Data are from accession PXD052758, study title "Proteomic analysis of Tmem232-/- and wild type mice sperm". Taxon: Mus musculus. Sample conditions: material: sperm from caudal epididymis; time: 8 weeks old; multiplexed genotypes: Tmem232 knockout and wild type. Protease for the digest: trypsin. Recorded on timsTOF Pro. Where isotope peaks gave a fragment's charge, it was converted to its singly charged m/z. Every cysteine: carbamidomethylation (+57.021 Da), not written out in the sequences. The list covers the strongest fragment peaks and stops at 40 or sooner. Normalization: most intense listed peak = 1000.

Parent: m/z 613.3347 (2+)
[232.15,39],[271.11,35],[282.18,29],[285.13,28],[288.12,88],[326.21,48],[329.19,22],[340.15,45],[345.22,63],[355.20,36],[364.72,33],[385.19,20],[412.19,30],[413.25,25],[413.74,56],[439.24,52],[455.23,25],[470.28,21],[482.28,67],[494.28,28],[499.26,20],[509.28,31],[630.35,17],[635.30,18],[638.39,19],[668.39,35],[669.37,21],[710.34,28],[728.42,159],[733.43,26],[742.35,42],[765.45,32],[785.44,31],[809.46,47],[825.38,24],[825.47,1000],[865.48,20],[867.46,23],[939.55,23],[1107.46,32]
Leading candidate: ASELPVFHGLR - highly likely
PTMs: none
Formula: C56H88N16O15
Calculated mass: 1224.6615 Da
Error: -5.4 ppm
Bonds covered: 5 of 10
Protein's organism: Mus musculus
Measured neutral mass: 1224.655 Da
Order not fixed by the main ion series: A1-E3, V6-F7, G9-R11
Annotation: internal-FH (285.13), b3 (288.12), y3 (345.22), y6(2+) (364.72), y7(2+) (413.25), y4 (482.28), y6 (728.42), y7 (825.47)